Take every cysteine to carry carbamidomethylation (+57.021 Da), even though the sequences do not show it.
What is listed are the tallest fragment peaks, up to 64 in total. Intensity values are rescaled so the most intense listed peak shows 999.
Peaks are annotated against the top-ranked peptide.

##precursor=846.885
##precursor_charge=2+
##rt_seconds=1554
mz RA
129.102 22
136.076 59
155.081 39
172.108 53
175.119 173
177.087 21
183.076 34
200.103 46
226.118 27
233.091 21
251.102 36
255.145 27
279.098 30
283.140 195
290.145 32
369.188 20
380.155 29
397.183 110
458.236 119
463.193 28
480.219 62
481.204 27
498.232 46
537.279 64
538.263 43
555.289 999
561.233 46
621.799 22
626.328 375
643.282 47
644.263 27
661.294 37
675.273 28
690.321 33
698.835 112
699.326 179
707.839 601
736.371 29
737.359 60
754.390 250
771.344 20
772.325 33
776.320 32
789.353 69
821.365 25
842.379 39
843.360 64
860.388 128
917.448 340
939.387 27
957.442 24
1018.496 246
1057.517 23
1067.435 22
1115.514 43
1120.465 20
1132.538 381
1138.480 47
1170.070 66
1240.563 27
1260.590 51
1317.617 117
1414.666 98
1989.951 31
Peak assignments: 175.12 -> y1+ +R, 290.15 -> y2+ +D, 458.24 -> y4+ +PA, 555.29 -> y5+ +P, 626.33 -> y6+ +A, 754.39 -> y7+ +Q, 917.45 -> y8+ +Y, 1018.50 -> y9+ +T, 1132.54 -> y10+ +N, 1260.59 -> y11+ +Q, 1317.62 -> y12+ +G, 1414.67 -> y13+ +P, 707.84 -> y13++, 279.10 -> b2+ +YD, 561.23 -> b5+ +PGQ, 675.27 -> b6+ +N, 776.32 -> b7+ +T, 939.39 -> b8+ +Y, 1067.44 -> b9+ +Q, 1138.48 -> b10+ +A, 537.28 -> y5-H2O+, 538.26 -> y5-NH3+, 736.37 -> y7-H2O+, 737.36 -> y7-NH3+, 1115.51 -> y10-NH3+, 621.80 -> y11-H2O++, 698.84 -> y13-H2O++, 699.33 -> y13-NH3++, 1120.47 -> b10-H2O+, 251.10 -> a2+, 155.08 -> int(PG), 172.11 -> int(QA-CO), 200.10 -> int(QA), 283.14 -> int(PGQ), 397.18 -> int(PGQN), 498.23 -> int(PGQNT), 661.29 -> int(PGQNTY), 136.08 -> imm. Y
Candidate: YDPGQNTYQAPPADR (confidence 0.99)
PTMs: none
Formula: C73H105N21O26
Monoisotopic mass: 1691.7540 Da
Explained intensity: 84%
Cleavages seen: 12 of 14
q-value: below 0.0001
Species: Sordaria macrospora
Measured neutral mass: 1691.755 Da
Termini: one end was not made by the enzyme

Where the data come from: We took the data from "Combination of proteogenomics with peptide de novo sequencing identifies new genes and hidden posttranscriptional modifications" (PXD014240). The sample under study is from Sordaria macrospora. Experimental condition: strain: R19027 (wild type); genotype: wild type; genome: PRJNA391581; material: mycelium; time: 7 days; medium: BMM liquid medium; method: trypsin digestion, pH 8. Digestion: trypsin.